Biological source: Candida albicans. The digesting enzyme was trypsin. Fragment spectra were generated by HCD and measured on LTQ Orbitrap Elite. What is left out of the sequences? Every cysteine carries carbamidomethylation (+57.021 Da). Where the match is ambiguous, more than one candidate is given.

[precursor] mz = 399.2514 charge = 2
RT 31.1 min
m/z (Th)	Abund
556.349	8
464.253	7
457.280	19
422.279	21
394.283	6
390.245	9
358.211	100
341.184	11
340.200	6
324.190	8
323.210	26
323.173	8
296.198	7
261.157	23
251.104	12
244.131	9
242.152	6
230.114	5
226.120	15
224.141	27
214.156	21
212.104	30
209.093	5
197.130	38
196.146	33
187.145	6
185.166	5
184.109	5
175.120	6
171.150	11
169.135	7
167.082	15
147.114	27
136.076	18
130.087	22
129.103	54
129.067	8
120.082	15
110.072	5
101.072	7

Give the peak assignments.
y1-H2O+ = 129.103; b2-H2O+ = 224.141; y1+ = 147.114; y3-H2O+ = 323.210; y1-NH3+ = 130.087; a2+ = 214.156; b4+ = 457.280; precursor-H2O++ = 390.245; y3-NH3+ = 324.190; y5+ = 556.349; a1+ = 101.072; b2+ = 242.152

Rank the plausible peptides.
QIKSPPK, 90%

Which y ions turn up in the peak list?
y1 and y5.

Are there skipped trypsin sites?
n = 1; after K3.

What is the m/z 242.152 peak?
m/z 242.152 is identified as b2+, representing the first 2 residues (QI), charge 1+.

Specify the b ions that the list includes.
b2 and b4.